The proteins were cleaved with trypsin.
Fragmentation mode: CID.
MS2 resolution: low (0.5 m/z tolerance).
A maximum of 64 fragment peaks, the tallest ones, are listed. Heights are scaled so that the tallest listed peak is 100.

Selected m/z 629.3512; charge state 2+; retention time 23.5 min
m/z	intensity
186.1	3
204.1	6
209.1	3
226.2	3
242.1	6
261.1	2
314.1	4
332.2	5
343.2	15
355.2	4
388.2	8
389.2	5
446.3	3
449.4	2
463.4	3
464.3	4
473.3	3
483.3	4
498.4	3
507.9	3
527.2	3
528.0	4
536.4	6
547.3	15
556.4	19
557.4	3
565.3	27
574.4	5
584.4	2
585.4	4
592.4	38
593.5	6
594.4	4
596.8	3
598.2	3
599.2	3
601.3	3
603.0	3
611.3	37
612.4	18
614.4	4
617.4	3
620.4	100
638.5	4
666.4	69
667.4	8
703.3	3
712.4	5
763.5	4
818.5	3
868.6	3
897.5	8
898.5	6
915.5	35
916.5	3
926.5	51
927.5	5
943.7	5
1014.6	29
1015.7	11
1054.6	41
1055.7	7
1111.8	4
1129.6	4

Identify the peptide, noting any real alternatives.
SVRPPEPYKGK (prob. 99%)

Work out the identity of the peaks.
204.1: y2 +GK | 332.2: y3 +K | 592.4: y5 +PY | 818.5: y7 +PE | 915.5: y8 +P | 536.4: y9^2 +R | 343.2: b3 +SVR | 666.4: b6 +PPE | 763.5: b7 +P | 926.5: b8 +Y | 1054.6: b9 +K | 556.4: b10^2 +G | 186.1: y2-H2O | 314.1: y3-H2O | 897.5: y8-H2O | 547.3: b10-H2O^2 | 620.4: precursor-H2O^2 | 593.5: y5 iso1 | 667.4: b6 iso1 | 916.5: y8 iso1 | 927.5: b8 iso1 | 1055.7: b9 iso1

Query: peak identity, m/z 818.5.
The ion y7 accounts for m/z 818.5: the last 7 residues (PEPYKGK), charge 1+.

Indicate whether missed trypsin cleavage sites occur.
1, located after K9.

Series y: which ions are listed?
y2, y3, y5, y7, y8 and y9.